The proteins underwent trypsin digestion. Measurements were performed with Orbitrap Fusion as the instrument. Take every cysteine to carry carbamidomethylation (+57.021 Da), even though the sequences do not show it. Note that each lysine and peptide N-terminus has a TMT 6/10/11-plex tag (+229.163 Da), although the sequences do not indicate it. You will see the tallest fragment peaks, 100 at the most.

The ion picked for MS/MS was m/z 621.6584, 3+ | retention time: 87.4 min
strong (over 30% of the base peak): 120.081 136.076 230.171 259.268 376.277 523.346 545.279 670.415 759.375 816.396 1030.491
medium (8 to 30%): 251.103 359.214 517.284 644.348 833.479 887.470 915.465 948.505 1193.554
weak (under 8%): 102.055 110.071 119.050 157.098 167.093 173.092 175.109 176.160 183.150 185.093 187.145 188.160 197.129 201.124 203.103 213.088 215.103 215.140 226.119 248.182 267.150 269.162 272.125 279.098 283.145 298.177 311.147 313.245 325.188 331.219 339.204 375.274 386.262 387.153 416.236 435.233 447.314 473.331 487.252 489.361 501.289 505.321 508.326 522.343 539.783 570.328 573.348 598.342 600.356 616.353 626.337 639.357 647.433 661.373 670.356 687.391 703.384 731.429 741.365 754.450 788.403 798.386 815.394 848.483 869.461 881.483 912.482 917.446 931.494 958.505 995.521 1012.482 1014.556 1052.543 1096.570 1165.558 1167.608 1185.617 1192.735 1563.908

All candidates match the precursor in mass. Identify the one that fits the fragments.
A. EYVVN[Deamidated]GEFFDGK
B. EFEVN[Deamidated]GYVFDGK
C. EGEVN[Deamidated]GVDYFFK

C - EGEVN[Deamidated]GVDYFFK. For the b and y ions, the match counts are 2 for A, 3 for B and 14 for C.

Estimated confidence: 99%
Annotated peaks:
- immonium E, 102.055
- immonium F, 120.081
- immonium Y, 136.076
- int. GV, 157.098
- int. VN[Deamidated], 215.103
- cleaved tag, 230.171
- int. DY-CO, 251.103
- int. VN[Deamidated]G, 272.125
- int. DY, 279.098
- a1, 331.219
- b1, 359.214
- y1, 376.277
- int. N[Deamidated]GVD, 387.153
- b2, 416.236
- a3, 517.284
- y2, 523.346
- b3, 545.279
- a4, 616.353
- b4-H2O, 626.337
- b4, 644.348
- y3, 670.415
- b5-H2O, 741.365
- b5, 759.375
- a6, 788.403
- b6-H2O, 798.386
- b6, 816.396
- y4, 833.479
- a7, 887.470
- b7, 915.465
- y5, 948.505
- b8-H2O, 1012.482
- b8, 1030.491
- a9, 1165.558
- b9, 1193.554